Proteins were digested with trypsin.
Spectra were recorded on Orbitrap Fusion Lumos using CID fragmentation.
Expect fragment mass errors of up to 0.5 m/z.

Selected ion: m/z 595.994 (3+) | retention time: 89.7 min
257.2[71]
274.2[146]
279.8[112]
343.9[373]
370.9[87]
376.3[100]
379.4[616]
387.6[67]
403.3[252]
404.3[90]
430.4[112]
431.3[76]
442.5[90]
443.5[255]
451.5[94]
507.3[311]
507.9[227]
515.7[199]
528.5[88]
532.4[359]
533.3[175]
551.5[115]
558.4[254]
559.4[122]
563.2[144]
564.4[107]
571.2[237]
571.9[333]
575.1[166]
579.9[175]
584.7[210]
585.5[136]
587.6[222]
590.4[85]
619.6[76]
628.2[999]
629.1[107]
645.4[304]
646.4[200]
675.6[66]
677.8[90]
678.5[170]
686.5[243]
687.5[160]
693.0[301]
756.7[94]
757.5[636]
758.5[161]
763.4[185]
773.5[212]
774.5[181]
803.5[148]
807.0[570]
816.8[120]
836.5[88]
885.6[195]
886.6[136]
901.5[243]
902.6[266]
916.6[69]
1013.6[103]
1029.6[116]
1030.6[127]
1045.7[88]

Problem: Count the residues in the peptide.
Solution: Peptide length = 13 residues.

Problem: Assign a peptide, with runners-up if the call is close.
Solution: [+229.1629]-SLQQAQQQLEEVR (99%)

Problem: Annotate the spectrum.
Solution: 257.2 y2-17; 274.2 y2; 343.9 b4^2; 379.4 b5^2; 387.6 y6^2; 403.3 y3; 404.3 y3 iso1; 430.4 b2; 443.5 b6^2; 451.5 y7^2; 507.3 b7^2; 515.7 y8^2; 532.4 y4; 558.4 b3; 559.4 b3 iso1; 590.4 precursor-18^3; 628.2 b9^2; 645.4 y5; 686.5 b4; 757.5 b5; 758.5 b5 iso1; 773.5 y6; 885.6 b6; 886.6 b6 iso1; 901.5 y7; 1013.6 b7; 1029.6 y8

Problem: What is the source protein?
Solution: Differentially expressed in FDCP 6 homolog (DEF6, Q9H4E7), residues 504 to 516.

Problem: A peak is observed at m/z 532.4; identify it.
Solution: The ion y4 gives the peak at m/z 532.4; it corresponds to the last 4 residues (EEVR), charge 1+.